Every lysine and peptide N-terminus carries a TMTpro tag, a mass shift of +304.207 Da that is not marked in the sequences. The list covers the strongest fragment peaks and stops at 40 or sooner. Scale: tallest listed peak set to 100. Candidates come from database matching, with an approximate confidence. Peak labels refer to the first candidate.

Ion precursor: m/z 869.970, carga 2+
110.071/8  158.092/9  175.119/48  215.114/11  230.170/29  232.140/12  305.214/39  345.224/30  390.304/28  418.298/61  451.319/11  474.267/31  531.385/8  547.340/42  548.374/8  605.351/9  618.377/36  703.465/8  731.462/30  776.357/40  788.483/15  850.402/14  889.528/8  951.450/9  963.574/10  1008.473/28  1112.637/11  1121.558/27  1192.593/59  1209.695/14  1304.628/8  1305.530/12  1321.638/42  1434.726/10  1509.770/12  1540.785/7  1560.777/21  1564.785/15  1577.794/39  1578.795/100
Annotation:
y1 175.119
y2 232.140
y3 345.224
y4 474.267
y7 850.402
y8 951.450
y9 1008.473
y10 1121.558
y11 1192.593
y12 1321.638
b1 418.298
b2 547.340
b3 618.377
b4 731.462
b5 788.483
b6 889.528
y1-NH3 158.092
y2-NH3 215.114
y6-NH3 776.357
a1 390.304
a4 703.465
cleaved tag 305.214
Call: LEALGTGW[Trp->Kynurenin]EELGR
Est. probability: 85%
Close rivals: something else (15%)
Molecular formula: C70[13C]7H124N18[15N]2O25; Calculated mass: 1737.9222 Da; From protein: Spectrin beta chain (Sptbn2, Q68FG2); Residues: 1147-1159

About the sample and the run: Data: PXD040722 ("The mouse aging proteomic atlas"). This sample is of Mus musculus origin. The protein sample was treated with trypsin for digestion. Instrument = Orbitrap Fusion Lumos.